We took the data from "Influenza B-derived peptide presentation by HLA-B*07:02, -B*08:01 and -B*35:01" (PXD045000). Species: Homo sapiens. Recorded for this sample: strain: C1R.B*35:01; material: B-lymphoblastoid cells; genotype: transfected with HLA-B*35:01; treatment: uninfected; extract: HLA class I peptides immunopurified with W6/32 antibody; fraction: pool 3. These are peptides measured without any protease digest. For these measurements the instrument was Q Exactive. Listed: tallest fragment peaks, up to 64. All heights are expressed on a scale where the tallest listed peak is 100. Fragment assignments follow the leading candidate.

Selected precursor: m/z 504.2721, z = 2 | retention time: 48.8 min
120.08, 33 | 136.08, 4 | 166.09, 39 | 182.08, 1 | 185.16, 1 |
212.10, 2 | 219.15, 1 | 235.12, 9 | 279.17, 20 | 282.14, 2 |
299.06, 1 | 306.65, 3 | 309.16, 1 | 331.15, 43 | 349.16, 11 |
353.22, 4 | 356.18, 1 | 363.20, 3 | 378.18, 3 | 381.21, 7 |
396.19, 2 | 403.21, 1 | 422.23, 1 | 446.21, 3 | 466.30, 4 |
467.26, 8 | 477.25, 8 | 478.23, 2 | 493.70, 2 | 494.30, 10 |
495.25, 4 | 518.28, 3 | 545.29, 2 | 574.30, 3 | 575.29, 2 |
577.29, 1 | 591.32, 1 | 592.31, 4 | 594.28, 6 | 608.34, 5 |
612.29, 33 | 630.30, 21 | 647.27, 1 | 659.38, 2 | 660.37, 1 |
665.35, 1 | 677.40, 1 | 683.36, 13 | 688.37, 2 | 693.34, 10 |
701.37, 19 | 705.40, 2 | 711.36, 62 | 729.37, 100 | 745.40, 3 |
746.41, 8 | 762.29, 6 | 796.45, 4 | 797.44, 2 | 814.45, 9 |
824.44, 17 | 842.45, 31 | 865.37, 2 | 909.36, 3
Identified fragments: b7 729.37; b7-18 711.36; b3-18 331.15; y1 166.09; b6-18 612.29; b8 842.45; b6 630.30; y2 279.17; a7 701.37; b8-18 824.44; b3 349.16; internal-PPSVL 494.30; b2 235.12; a8 814.45; internal-PPSV 381.21; internal-PNPPSV 592.31; b4 446.21; b6-18^2 306.65; y6 659.38; internal-NPPS 396.19; internal-PPS 282.14; internal-PN 212.10; b7-18^2 356.18; internal-PNP 309.16
ID: HPNPPSVLF (prob. 99%)
PTMs: none | Explained intensity: 73% | Bonds covered: 6 of 8 | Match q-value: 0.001 | Protein match: Symplekin (SYMPK, Q92797) | Observed mass: 1006.530 Da | Order not fixed by the main ion series: H1-P2, P5-S6